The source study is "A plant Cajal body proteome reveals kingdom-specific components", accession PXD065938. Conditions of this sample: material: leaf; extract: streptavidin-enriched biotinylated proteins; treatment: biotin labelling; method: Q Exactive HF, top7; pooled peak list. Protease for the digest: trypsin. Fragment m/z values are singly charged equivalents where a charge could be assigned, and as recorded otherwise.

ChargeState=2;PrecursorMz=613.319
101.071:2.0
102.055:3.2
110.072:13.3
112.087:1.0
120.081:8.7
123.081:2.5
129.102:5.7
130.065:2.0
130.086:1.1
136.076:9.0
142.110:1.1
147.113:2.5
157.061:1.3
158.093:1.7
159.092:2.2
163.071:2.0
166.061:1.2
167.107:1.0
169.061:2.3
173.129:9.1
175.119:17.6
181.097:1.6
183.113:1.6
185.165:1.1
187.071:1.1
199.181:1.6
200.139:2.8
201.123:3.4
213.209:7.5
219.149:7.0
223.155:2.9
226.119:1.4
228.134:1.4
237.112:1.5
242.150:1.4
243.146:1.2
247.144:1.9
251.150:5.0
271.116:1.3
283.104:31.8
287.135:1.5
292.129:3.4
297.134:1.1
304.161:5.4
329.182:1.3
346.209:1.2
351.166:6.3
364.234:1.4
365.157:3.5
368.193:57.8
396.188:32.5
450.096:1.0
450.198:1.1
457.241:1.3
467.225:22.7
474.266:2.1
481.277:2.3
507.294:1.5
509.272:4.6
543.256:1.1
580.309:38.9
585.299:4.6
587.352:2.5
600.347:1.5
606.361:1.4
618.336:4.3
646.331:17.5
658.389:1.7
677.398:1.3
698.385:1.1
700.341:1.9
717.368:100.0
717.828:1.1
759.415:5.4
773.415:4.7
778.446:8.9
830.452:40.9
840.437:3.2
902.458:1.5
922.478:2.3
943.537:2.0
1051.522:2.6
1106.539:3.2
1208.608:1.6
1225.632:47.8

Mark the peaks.
| m/z | ion |
|---|---|
| 175.12 | y1 |
| 304.16 | y2 |
| 467.23 | y3 |
| 580.31 | y4 |
| 717.37 | y5 |
| 830.45 | y6 |
| 943.54 | y7 |
| 169.06 | b2 |
| 283.10 | b3 |
| 396.19 | b4 |
| 509.27 | b5 |
| 646.33 | b6 |
| 759.42 | b7 |
| 922.48 | b8 |
| 1051.52 | b9 |
| 158.09 | y1-NH3 |
| 287.14 | y2-NH3 |
| 450.20 | y3-NH3 |
| 700.34 | y5-NH3 |
| 368.19 | a4 |
| 481.28 | a5 |
| 618.34 | a6 |
| 1225.63 | parent |
| 200.14 | int(NI-CO) |
| 223.16 | int(IH-CO) |
| 228.13 | int(NI) |
| 251.15 | int(IH) |
| 364.23 | int(IIH) |
| 543.26 | int(HLYE) |
| 101.07 | imm. Q |
| 102.06 | imm. E |
| 110.07 | imm. H |
| 112.09 | imm. R-NH3 |
| 136.08 | imm. Y |

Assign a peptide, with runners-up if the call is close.
[-17.0265]-QGNIIHLYER
Confidence: 0.99